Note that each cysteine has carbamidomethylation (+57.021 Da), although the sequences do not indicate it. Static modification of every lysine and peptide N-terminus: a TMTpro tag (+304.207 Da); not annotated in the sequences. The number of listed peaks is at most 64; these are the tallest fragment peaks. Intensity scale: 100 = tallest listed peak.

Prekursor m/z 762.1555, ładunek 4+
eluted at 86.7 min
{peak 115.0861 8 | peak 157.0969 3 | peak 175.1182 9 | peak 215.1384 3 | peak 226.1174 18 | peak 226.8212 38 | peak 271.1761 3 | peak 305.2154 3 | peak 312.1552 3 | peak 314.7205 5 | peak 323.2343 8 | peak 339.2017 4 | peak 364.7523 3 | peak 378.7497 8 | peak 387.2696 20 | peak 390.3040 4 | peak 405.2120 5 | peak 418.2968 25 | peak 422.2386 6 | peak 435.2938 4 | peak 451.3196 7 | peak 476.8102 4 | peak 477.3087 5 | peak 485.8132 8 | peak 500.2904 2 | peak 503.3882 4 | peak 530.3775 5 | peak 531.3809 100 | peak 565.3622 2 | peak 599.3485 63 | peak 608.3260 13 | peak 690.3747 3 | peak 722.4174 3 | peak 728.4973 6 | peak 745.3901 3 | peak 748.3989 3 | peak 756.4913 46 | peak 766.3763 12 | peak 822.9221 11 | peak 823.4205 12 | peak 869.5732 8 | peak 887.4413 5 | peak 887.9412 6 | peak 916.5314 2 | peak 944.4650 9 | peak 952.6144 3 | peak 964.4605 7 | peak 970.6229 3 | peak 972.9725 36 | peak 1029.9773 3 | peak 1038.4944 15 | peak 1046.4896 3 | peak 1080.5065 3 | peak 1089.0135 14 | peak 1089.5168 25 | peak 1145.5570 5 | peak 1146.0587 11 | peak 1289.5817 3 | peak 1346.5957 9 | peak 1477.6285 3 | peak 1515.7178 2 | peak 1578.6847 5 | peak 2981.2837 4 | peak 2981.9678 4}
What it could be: {"LLPQITMGNELSNDMLTRDPDVIR": "secure, 99%"}
Elemental formula: C124[13C]7H222N34[15N]2O42S2; Theoretical neutral mass: 3044.5959 Da; Matched intensity: 75%; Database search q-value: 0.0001; Precursor neutral mass: 3044.593 Da
Interpreted peaks:
m/z 175.1182: y1
m/z 215.1384: int IT
m/z 226.1174: int PQ
m/z 271.1761: y2-NH3
m/z 305.2154: intact tag
m/z 312.1552: int PDV
m/z 339.2017: int LPQ
m/z 387.2696: y3
m/z 390.3040: a1
m/z 418.2968: b1
m/z 503.3882: a2
m/z 531.3809: b2
m/z 599.3485: y5
m/z 608.3260: y10^2+
m/z 728.4973: a4
m/z 756.4913: b4
m/z 766.3763: y13^2+
m/z 822.9221: y14^2+
m/z 823.4205: y14^2+ 13C
m/z 869.5732: b5
m/z 887.4413: y15^2+
m/z 887.9412: y15^2+ 13C
m/z 944.4650: y16^2+
m/z 952.6144: b6-H2O
m/z 964.4605: y17-NH3^2+
m/z 970.6229: b6
m/z 972.9725: y17^2+
m/z 1029.9773: y18-NH3^2+
m/z 1038.4944: y18^2+
m/z 1080.5065: y19-NH3^2+
m/z 1089.0135: y19^2+
m/z 1089.5168: y19^2+ 13C
m/z 1145.5570: y20^2+
m/z 1146.0587: y20^2+ 13C

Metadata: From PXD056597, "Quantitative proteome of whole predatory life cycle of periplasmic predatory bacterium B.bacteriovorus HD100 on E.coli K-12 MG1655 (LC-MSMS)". Origin (species): Bdellovibrio bacteriovorus HD100. The protein sample was treated with trypsin for digestion. Analysis was carried out on Orbitrap Fusion Lumos.